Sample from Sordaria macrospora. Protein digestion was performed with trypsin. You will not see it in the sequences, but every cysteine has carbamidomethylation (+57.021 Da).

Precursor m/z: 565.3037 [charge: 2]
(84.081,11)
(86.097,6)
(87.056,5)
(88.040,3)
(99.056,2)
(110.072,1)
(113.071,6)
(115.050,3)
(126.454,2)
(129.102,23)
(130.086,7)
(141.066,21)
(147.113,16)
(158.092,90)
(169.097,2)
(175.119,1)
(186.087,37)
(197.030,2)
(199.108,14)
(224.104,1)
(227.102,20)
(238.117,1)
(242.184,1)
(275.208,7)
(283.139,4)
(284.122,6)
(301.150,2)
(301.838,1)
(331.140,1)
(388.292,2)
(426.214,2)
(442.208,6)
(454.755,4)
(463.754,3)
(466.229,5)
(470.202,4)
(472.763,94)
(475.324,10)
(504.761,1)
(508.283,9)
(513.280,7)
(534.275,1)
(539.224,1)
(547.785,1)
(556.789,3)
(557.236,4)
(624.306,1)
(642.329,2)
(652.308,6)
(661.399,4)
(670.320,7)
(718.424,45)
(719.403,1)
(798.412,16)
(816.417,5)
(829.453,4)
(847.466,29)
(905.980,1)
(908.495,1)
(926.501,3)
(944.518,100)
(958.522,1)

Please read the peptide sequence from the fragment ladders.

The precursor ion (m/z 565.3037, charge 2+) has a neutral mass of 1128.593 Da.

The y-ion series, read from the C-terminus, with a start of 19.018 (water plus a proton):
y1 147.113: +128.095 = K
y2 275.208: +128.095 = K
y3 388.292: +113.084 = L/I
y4 475.324: +87.032 = S
y5 661.399: +186.075 = W
y6 718.424: +57.025 = G
y7 847.466: +129.042 = E
y8 944.518: +97.052 = P
From the final y ion to the full peptide (MH+): 185.08 = a gap that may be A + N, or G + Q (this step gives no order)

b-ion series, N-terminus onward, starting at 1.007 (a proton):
b2 186.087: +185.080 = a gap that may be A + N, or G + Q (this step gives no order)
b3 283.139: +97.052 = P

Combined: [185.080 Da]PEGWSLKK. These steps give only the mass of each gap. Any L could be I.

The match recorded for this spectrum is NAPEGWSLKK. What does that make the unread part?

185.080 Da is NA, whose residues add up to 185.080.
Peptide mass: 1128.593 Da (calculated).

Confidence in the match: confident
Annotation: imm K-NH3 84.081, imm L/I 86.097, a1 87.056, y1-H2O 129.102, y1-NH3 130.086, y1 147.113, a2 158.092, AP internal 169.097, b2 186.087, PE-CO internal 199.108, PE internal 227.102, LK internal 242.184, y2 275.208, b3 283.139, PEG internal 284.122, GWS internal 331.140, y3 388.292, y8-H2O²⁺ 463.754, PEGW internal 470.202, y8²⁺ 472.763, y4 475.324, y9²⁺ 508.283, precursor-NH3²⁺ 556.789, PEGWS internal 557.236, y5 661.399, PEGWSL internal 670.320, y6 718.424, y7-H2O 829.453, y7 847.466, y8-H2O 926.501, y8 944.518